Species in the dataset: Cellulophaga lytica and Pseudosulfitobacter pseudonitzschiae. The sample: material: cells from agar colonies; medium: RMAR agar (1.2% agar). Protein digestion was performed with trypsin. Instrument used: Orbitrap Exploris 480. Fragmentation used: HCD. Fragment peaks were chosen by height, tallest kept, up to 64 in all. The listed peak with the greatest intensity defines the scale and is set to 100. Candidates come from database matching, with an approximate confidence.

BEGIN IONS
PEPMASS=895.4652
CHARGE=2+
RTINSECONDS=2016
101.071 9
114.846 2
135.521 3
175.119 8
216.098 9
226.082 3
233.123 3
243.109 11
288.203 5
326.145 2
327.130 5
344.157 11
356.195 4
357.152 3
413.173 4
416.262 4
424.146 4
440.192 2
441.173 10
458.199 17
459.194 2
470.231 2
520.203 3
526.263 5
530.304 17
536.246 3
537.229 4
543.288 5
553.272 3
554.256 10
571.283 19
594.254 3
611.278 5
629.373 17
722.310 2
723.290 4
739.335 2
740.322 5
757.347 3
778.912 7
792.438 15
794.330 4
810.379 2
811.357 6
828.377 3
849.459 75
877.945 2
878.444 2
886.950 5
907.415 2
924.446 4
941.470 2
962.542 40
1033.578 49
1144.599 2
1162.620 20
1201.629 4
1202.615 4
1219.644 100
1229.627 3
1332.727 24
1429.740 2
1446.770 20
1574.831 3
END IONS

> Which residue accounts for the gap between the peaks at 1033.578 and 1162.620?
With a residue mass of 129.043, glutamate (E) matches the gap of 129.042.

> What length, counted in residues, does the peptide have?
16 residues in total.

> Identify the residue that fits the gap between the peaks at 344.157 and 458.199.
The separation is 114.042, consistent with asparagine (N) at residue mass 114.043.

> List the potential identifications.
TNQNLGEALGYVNQIR
Confidence in the match: 98%

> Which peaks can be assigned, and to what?
1219.644 -> y11, 849.459 -> y7, 1033.578 -> y9, 962.542 -> y8, 1332.727 -> y12, 1446.770 -> y13, 1162.620 -> y10, 571.283 -> b5, 629.373 -> y5, 458.199 -> b4, 530.304 -> y4, 792.438 -> y6, 243.109 -> NQ internal, 344.157 -> b3, 441.173 -> b4-NH3, 554.256 -> b5-NH3, 216.098 -> b2, 101.071 -> immonium Q, 175.119 -> y1, 778.912 -> y14-H2O++, 811.357 -> b8-NH3, 740.322 -> b7-NH3, 543.288 -> a5, 611.278 -> b6-NH3, 288.203 -> y2, 327.130 -> b3-NH3, 886.950 -> precursor-NH3++, 1202.615 -> y11-NH3, 416.262 -> y3, 356.195 -> QNL internal, 1201.629 -> y11-H2O, 924.446 -> b9-NH3, 553.272 -> b5-H2O, 828.377 -> b8, 1574.831 -> y14, 757.347 -> b7, 357.152 -> NQN internal, 941.470 -> b9, 326.145 -> b3-H2O, 739.335 -> b7-H2O, 1429.740 -> y13-NH3, 440.192 -> b4-H2O, 810.379 -> b8-H2O

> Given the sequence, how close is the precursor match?
The calculated m/z comes out at 895.4632, for an error of +2.2 ppm.

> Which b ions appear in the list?
b2, b3, b4, b5, b7, b8 and b9.